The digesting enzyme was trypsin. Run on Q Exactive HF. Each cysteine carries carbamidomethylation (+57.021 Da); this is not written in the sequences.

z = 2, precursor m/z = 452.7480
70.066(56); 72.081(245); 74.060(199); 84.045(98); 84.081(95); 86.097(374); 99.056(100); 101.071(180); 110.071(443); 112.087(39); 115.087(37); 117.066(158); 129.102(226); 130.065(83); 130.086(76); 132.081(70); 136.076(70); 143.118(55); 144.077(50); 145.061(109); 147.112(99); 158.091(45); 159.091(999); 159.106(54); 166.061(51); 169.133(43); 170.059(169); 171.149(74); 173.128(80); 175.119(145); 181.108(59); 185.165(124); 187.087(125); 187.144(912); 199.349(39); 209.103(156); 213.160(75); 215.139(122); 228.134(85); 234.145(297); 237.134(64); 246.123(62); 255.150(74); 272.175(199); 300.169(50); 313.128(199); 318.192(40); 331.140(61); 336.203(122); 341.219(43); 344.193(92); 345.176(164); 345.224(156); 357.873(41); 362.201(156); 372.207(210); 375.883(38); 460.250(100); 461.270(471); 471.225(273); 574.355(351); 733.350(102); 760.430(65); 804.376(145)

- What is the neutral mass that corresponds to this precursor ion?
  Subtract 1.00728 from the m/z and multiply the result by 2: 903.481 Da.

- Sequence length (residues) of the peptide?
  The peptide is 8 residues long.

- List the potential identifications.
  GSWIVQSK 0.99

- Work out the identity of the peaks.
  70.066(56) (n/a); 72.081(245) (immonium V); 74.060(199) (n/a); 84.045(98) (immonium Q-NH3); 84.081(95) (immonium K-NH3); 86.097(374) (immonium L/I); 99.056(100) (n/a); 101.071(180) (immonium Q); 110.071(443) (n/a); 112.087(39) (n/a); 115.087(37) (n/a); 117.066(158) (a2); 129.102(226) (y1-H2O); 130.065(83) (n/a); 130.086(76) (y1-NH3); 132.081(70) (n/a); 136.076(70) (n/a); 143.118(55) (n/a); 144.077(50) (n/a); 145.061(109) (b2); 147.112(99) (y1); 158.091(45) (n/a); 159.091(999) (immonium W); 159.106(54) (n/a); 166.061(51) (n/a); 169.133(43) (n/a); 170.059(169) (n/a); 171.149(74) (n/a); 173.128(80) (n/a); 175.119(145) (n/a); 181.108(59) (n/a); 185.165(124) (int IV-CO); 187.087(125) (n/a); 187.144(912) (n/a); 199.349(39) (n/a); 209.103(156) (n/a); 213.160(75) (int IV); 215.139(122) (n/a); 228.134(85) (int VQ); 234.145(297) (y2); 237.134(64) (n/a); 246.123(62) (n/a); 255.150(74) (n/a); 272.175(199) (int WI-CO); 300.169(50) (int WI); 313.128(199) (b3-H2O); 318.192(40) (n/a); 331.140(61) (b3); 336.203(122) (n/a); 341.219(43) (int IVQ); 344.193(92) (y3-H2O); 345.176(164) (y3-NH3); 345.224(156) (n/a); 357.873(41) (n/a); 362.201(156) (y3); 372.207(210) (y6-NH3^2); 375.883(38) (n/a); 460.250(100) (n/a); 461.270(471) (y4); 471.225(273) (n/a); 574.355(351) (y5); 733.350(102) (n/a); 760.430(65) (y6); 804.376(145) (n/a)

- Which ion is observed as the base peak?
  For m/z 159.091, the assignment is immonium W: the immonium ion of tryptophan.

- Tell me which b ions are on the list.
  b2 and b3.

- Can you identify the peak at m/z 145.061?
  You are looking at b2 at m/z 145.061, which corresponds to the first 2 residues (GS), charge 1+.

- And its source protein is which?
  BTB domain transcription factor (ASPBRDRAFT_178093, A0A1L9UKB6), residues 523 to 530.